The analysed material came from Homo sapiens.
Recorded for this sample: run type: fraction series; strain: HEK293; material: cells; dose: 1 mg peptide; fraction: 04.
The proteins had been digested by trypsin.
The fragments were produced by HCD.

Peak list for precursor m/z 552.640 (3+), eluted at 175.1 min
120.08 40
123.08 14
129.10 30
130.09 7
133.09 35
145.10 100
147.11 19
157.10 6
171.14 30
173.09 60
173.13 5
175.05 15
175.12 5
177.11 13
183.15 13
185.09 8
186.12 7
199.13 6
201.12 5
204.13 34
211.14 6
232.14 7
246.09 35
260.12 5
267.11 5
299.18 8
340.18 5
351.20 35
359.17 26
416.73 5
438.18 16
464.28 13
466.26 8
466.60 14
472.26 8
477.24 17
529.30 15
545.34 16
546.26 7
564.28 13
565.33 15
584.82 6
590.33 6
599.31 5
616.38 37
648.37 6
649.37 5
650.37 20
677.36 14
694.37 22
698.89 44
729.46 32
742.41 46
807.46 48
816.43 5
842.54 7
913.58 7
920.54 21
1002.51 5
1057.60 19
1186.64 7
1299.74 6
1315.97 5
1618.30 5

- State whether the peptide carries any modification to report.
  Yes. On the peptide: deamidation on Q10.

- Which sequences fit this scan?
  TASPLEHILQ(deam)TLFGK (prob. 0.90)

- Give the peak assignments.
  120.08 (immonium F) | 129.10 (y1-H2O) | 130.09 (y1-NH3) | 145.10 (a2) | 147.11 (y1) | 157.10 (int. SP-CO) | 173.09 (b2) | 183.15 (int. PL-CO) | 185.09 (int. SP) | 186.12 (y2-H2O) | 204.13 (y2) | 211.14 (int. PL) | 260.12 (b3) | 267.11 (int. EH) | 340.18 (int. PLE) | 351.20 (y3) | 464.28 (y4) | 466.26 (y12(3+)) | 466.60 (y12(3+) M+1) | 477.24 (int. PLEH) | 529.30 (y9(2+)) | 565.33 (y5) | 584.82 (y10-H2O(2+)) | 590.33 (int. PLEHI) | 650.37 (y11(2+)) | 694.37 (y6) | 698.89 (y12(2+)) | 742.41 (y13(2+)) | 807.46 (y7) | 920.54 (y8) | 1057.60 (y9) | 1186.64 (y10) | 1299.74 (y11)